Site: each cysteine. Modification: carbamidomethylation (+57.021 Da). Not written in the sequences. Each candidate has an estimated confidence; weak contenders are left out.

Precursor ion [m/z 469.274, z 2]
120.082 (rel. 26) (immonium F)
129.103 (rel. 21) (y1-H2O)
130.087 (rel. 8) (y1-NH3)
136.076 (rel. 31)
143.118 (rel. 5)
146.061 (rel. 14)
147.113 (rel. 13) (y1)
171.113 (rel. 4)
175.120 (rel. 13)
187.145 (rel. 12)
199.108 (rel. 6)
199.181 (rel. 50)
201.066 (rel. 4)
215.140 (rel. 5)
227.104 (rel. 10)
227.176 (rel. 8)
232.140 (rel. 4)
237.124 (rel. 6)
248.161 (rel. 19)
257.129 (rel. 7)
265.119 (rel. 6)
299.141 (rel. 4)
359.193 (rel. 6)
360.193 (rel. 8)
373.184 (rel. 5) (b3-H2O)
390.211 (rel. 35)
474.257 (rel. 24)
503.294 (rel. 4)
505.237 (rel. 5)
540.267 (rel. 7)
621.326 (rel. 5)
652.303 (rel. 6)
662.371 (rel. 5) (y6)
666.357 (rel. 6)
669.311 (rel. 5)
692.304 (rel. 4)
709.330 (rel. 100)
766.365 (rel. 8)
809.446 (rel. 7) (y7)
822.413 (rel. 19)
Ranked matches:
1. KFDLSSLK, 0.85
Mods: none | Monoisotopic mass: 936.5280 Da | Share of listed intensity explained: 16% | Cleavages seen: 3 of 7 | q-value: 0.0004 | Observed mass: 936.533 Da | Stretches of unproven order: D3-L7

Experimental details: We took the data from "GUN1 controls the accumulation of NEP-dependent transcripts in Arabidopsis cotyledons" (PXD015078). The sample originates from Arabidopsis thaliana. Soluble proteins from ground 6 DAS seedlings in HEPES buffer, short SDS-PAGE, in-gel trypsin digestion; nanoLC on a 40 cm C18 column, 60 min gradient, Q Exactive HF DDA (top 30). Sample details: strain: Col-0; genotype: wild type; material: seedlings (cotyledons); treatment: none (no lincomycin); time: 6 days after sowing; extract: soluble protein fraction. Protein digestion was performed with trypsin.